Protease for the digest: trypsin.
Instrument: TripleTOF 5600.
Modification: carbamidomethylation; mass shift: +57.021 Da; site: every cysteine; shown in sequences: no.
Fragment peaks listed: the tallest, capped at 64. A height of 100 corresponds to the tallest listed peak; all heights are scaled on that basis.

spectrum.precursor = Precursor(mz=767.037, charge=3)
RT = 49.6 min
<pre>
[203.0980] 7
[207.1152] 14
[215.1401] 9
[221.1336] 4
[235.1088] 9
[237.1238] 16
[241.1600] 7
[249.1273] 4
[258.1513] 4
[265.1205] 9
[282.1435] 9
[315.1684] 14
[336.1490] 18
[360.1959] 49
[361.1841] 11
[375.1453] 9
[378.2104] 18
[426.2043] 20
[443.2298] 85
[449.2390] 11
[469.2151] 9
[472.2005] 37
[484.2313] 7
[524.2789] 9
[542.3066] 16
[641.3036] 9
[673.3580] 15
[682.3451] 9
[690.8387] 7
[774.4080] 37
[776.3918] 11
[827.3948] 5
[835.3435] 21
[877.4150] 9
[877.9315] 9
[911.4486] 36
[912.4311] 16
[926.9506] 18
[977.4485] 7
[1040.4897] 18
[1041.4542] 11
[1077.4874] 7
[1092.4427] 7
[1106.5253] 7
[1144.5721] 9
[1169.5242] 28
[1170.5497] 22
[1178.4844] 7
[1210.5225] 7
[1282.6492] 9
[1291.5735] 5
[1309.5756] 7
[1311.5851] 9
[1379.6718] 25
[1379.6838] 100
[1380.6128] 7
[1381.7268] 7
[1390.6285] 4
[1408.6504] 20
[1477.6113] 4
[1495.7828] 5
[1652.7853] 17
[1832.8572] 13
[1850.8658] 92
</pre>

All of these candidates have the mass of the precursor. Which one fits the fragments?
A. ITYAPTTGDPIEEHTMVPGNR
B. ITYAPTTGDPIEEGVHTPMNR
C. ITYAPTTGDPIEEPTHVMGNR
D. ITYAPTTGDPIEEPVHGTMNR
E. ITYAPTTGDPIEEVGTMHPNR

Selected: A, ITYAPTTGDPIEEHTMVPGNR. b and y ions matched to peaks: 14 for A, 9 for B, 10 for C, 9 for D and 9 for E.

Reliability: very strong, 99%
Ion assignments: 1850.8658 [y17]; 443.2298 [y4]; 360.1959 [b3-18]; 472.2005 [int(PTTGD)]; 774.4080 [y7]; 911.4486 [y8]; 1169.5242 [y10]; 1379.6718 [y12]; 426.2043 [y4-17]; 1040.4897 [y9]; 1652.7853 [y15]; 237.1238 [int(TY-28)]; 542.3066 [y5]; 673.3580 [y6]; 1832.8572 [y17-18]; 449.2390 [b4]; 215.1401 [b2]; 235.1088 [int(YA)]; 265.1205 [int(TY)]; 641.3036 [y18^3+]; 877.4150 [y16^2+]; 977.4485 [b18^2+]